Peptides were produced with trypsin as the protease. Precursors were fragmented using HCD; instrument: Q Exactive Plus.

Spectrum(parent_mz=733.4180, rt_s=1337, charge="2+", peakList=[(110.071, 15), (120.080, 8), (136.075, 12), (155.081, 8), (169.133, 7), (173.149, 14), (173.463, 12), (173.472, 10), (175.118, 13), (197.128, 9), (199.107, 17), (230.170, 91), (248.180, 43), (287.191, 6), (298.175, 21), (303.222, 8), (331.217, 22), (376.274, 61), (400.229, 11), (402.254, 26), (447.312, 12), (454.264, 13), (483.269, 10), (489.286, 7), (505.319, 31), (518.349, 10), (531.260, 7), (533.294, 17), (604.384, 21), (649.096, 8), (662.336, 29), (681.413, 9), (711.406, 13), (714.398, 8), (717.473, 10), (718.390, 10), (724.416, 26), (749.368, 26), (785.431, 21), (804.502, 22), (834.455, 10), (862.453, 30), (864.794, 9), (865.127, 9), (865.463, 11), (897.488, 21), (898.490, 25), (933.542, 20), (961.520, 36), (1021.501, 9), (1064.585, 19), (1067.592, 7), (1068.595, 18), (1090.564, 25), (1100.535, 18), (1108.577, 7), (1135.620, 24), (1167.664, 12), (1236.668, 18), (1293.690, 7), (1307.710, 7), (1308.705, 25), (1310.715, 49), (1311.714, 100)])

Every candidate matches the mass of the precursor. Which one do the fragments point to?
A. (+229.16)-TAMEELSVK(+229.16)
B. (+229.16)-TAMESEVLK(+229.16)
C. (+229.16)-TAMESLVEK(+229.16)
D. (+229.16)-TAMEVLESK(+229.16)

C
Counting the matched b and y ions gives 10 for A, 12 for B, 16 for C and 10 for D.

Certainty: 99%
Peak labels:
mz,ion
230.170,cleaved tag
303.222,a1
331.217,b1
376.274,y1
402.254,b2
505.319,y2
533.294,b3
604.384,y3
662.336,b4
717.473,y4
724.416,p-H2O++
749.368,b5
804.502,y5
834.455,a6
862.453,b6
933.542,y6
961.520,b7
1064.585,y7
1090.564,b8
1135.620,y8